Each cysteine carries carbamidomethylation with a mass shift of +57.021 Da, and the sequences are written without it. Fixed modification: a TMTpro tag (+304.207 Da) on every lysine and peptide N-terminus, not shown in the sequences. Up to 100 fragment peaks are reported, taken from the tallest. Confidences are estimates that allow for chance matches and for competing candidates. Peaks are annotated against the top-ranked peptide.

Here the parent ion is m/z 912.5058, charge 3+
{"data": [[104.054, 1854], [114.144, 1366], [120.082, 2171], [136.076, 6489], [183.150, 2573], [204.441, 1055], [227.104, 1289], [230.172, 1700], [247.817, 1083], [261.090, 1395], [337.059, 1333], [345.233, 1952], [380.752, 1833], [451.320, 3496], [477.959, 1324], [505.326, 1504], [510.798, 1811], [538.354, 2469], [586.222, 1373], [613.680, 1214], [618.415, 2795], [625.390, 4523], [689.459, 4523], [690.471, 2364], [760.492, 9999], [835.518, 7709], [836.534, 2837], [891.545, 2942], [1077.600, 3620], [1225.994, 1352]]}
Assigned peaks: 104.05 Imm-M, 120.08 Imm-F, 136.08 Imm-Y, 227.10 internal-EP, 261.09 internal-ME, 451.32 y1, 505.33 b2, 538.35 y2, 618.42 b3, 625.39 y3, 689.46 b4, 760.49 b5, 835.52 y5, 891.55 b6, 1077.60 b8
Match: SLLAAMEGYIGVDFEPLSSK
Match probability: 99%
Other candidates: none close
Modified residues: only the fixed ones; Chemical formula: C112[13C]14H201N23[15N]4O37S; Calculated monoisotopic mass: 2734.4749 Da; Bond coverage: 10 of 19; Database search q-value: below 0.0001; Protein match: Gamma-aminobutyric acid type B receptor subunit 2 (Gabbr2, Q80T41); Protein positions: 305-324; Taxon: Mus musculus; Observed mass: 2734.496 Da; Residues the ladder does not order: S1-L2, E7-G8, Y9-E15, P16-L17

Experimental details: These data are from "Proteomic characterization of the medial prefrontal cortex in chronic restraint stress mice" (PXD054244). Species: Mus musculus. Recorded for this sample: material: medial prefrontal cortex. Protease used: trypsin. Instrument | Orbitrap Fusion Lumos.